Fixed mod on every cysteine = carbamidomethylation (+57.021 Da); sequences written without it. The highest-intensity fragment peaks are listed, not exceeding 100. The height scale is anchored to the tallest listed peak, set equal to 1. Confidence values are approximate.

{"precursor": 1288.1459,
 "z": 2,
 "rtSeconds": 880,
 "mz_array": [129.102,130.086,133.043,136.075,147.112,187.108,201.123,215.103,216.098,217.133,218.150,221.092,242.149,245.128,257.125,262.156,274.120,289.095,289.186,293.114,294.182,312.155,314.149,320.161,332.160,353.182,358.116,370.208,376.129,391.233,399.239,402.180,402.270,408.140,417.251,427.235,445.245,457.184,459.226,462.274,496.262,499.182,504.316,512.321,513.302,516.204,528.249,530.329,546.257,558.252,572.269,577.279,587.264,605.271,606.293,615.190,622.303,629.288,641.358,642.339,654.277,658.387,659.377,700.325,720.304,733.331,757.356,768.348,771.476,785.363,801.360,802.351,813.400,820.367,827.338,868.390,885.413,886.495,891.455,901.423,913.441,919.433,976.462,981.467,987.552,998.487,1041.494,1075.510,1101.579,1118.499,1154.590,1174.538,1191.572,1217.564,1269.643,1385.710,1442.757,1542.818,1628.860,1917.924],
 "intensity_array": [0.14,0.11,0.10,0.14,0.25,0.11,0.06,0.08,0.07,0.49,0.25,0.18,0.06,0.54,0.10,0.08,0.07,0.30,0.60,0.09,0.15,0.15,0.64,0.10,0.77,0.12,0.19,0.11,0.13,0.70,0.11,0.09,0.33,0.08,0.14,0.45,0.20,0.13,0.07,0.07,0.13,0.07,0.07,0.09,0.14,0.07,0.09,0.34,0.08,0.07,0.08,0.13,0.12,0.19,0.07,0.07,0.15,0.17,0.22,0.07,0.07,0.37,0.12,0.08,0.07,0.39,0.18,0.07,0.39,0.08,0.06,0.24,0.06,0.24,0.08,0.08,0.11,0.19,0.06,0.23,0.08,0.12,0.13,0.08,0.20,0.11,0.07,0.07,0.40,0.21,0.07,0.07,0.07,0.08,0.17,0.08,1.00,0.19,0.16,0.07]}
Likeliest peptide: DVPFSLCQSVGVGQNTDIQQIAAK - 0.99
Modifications: only the fixed ones; Elemental formula: C110H179N31O38S; Theoretical neutral mass: 2574.2748 Da; Mass error: +0.9 ppm; Precursor neutral mass: 2574.277 Da; Order taken from the database: D1-V2, L6-Q8, S9-V10, G11-Q14
Assigned peaks: 129.102: y1-18, 130.086: y1-17, 133.043: Imm-C(cam), 147.112: y1, 187.108: a2, 201.123: y2-17, 215.103: b2, 218.150: y2, 289.186: y3, 312.155: b3, 314.149: internal PFS-18, 332.160: internal PFS, 358.116: internal CQS-18, 370.208: internal IQQ, 376.129: internal CQS, 402.180: internal LCQ, 402.270: y4, 445.245: internal PFSL, 459.226: b4, 513.302: y5-17, 528.249: b5-18, 530.329: y5, 546.257: b5, 605.271: internal PFSLC, 641.358: y6-17, 658.387: y6, 733.331: internal PFSLCQ, 771.476: y7, 801.360: b7-18, 886.495: y8, 987.552: y9, 1101.579: y10, 1269.643: y12-17, 1442.757: y14, 1628.860: y16, 1917.924: b18

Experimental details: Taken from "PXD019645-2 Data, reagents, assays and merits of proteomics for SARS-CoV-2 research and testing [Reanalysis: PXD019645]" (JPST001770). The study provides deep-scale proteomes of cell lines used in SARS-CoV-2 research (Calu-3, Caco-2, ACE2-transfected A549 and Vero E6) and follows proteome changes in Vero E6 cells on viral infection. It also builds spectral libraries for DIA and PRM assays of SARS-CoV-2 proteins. Proteins were subjected to digestion with trypsin. The instrument was Orbitrap Fusion Lumos.